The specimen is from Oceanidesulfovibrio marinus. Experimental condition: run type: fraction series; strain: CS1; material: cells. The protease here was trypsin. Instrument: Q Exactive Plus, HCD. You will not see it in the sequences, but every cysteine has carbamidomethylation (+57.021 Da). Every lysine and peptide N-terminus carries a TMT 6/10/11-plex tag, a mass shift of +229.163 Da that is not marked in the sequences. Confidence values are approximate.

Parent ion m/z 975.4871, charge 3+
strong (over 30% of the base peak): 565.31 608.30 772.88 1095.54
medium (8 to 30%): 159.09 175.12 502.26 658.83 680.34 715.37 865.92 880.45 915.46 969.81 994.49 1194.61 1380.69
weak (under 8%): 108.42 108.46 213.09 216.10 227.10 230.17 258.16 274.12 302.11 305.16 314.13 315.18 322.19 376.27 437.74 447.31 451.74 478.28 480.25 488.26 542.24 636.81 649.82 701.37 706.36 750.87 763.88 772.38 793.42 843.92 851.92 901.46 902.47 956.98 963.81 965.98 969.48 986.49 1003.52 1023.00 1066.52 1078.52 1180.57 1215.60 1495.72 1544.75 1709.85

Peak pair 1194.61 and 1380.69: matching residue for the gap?
The two peaks differ by 186.08; this matches tryptophan (W), residue mass 186.08.

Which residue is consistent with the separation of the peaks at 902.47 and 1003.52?
Here the gap is 101.05, a match for threonine (T) with its residue mass of 101.05.

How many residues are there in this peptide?
The peptide is 23 residues long.

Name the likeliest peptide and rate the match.
NRECLTPDTLDWVTNSLDSGVFR (confidence 0.99)

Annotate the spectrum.
mz,ion
175.12,y1
322.19,y2
478.28,y4
565.31,y5
680.34,y6
793.42,y7
880.45,y8
994.49,y9
1095.54,y10
1194.61,y11
1380.69,y12
1495.72,y13
1709.85,y15
315.18,b3^2
902.47,b5
451.74,b5^2
1003.52,b6
502.26,b6^2
1215.60,b8
608.30,b8^2
658.83,b9^2
715.37,b10^2
1544.75,b11
772.88,b11^2
865.92,b12^2
915.46,b13^2
965.98,b14^2
1023.00,b15^2
1066.52,b16^2
1180.57,b18^2
305.16,y2-NH3
1078.52,y10-NH3
986.49,b6-NH3
649.82,b9-H2O^2
706.36,b10-H2O^2
763.88,b11-H2O^2
956.98,b14-H2O^2
969.48,p-H2O^3
969.81,p-NH3^3
213.09,internal PD
216.10,internal TN
274.12,internal DW-CO
302.11,internal DW
314.13,internal TPD
542.24,internal PDTLD
159.09,imm. W
230.17,tag ion